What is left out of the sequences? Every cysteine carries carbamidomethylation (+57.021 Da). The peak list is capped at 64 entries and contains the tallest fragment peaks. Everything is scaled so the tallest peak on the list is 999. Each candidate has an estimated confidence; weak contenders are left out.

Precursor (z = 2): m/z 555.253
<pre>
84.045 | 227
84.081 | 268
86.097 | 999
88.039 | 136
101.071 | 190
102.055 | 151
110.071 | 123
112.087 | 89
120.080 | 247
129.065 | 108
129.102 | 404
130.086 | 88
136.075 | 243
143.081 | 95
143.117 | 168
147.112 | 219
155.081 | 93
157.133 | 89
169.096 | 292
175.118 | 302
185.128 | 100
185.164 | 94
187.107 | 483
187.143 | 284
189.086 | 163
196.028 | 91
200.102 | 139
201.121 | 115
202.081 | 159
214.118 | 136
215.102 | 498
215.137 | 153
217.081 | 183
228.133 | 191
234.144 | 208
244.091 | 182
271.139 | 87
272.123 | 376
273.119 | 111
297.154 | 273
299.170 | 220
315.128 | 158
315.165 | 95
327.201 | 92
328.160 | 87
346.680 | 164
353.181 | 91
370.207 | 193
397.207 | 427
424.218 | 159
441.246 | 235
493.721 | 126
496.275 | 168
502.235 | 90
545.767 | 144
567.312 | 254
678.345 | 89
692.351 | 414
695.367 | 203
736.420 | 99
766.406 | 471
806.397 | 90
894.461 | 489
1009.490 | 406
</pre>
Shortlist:
1. DTSNPFICR (0.60)
Neutral mass: 1108.491 Da
Identified fragments: {"imm(L/I)": 86.097, "a1": 88.039, "imm(R-NH3)": 112.087, "imm(F)": 120.080, "y1": 175.118, "a2": 189.086, "b2": 217.081, "y5++": 346.680, "y5": 692.351, "y6": 806.397}

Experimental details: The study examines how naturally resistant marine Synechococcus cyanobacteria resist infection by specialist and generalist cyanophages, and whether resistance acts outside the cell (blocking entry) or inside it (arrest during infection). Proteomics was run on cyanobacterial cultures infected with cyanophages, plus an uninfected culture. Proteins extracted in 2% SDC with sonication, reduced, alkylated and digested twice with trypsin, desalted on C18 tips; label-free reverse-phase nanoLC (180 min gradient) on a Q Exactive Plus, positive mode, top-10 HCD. Digestion enzyme: trypsin. Tandem mass spectra were obtained by HCD.